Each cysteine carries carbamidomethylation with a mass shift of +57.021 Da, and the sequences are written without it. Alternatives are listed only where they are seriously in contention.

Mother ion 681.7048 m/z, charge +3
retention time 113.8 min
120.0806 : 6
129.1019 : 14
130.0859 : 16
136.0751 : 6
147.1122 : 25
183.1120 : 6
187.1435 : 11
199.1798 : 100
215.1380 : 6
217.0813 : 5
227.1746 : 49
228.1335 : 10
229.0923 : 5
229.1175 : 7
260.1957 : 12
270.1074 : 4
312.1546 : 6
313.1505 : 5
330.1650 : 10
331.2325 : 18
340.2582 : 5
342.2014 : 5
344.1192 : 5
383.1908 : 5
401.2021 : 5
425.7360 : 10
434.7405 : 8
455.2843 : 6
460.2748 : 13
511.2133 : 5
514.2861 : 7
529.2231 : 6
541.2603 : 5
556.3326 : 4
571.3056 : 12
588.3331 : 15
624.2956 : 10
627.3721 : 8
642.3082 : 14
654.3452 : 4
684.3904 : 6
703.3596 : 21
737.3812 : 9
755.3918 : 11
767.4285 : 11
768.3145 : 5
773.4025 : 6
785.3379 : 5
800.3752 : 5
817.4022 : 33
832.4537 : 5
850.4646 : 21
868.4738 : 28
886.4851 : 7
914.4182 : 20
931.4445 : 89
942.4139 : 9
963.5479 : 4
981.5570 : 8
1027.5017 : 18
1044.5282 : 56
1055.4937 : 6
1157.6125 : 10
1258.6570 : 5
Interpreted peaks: 147.1122 is y1 +K | 260.1957 is y2 +L | 331.2325 is y3 +A | 460.2748 is y4 +E | 588.3331 is y5 +Q | 703.3596 is y6 +D | 817.4022 is y7 +N | 931.4445 is y8 +N | 1044.5282 is y9 +L | 1157.6125 is y10 +I | 1258.6570 is y11 +T | 227.1746 is b2 +LL | 340.2582 is b3 +L | 455.2843 is b4 +D | 556.3326 is b5 +T | 627.3721 is b6 +A | 684.3904 is b7 +G | 886.4851 is b9 +TT | 129.1019 is y1-18 | 130.0859 is y1-17 | 571.3056 is y5-17 | 800.3752 is y7-17 | 914.4182 is y8-17 | 1027.5017 is y9-17 | 767.4285 is b8-18 | 868.4738 is b9-18 | 981.5570 is b10-18 | 199.1798 is a2 | 187.1435 is internal TI-28 | 215.1380 is internal TI | 217.0813 is internal DT | 228.1335 is internal LN | 229.0923 is internal NN | 229.1175 is internal LD | 312.1546 is internal LDT-18 | 330.1650 is internal LDT | 342.2014 is internal LLD | 344.1192 is internal NND | 401.2021 is internal LDTA
Putative peptide: LLLDTAGTTILNNDQEALK, confident, 99%
Calculated monoisotopic mass: 2042.0895 Da; Error: +1.5 ppm; Backbone bonds with an ion: 17 of 18; Order not shown by the fragments: none

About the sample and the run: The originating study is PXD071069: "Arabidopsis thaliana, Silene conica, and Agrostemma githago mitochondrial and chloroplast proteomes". Proteins were cut into peptides with trypsin. Fragmentation: HCD; instrument: Q Exactive HF.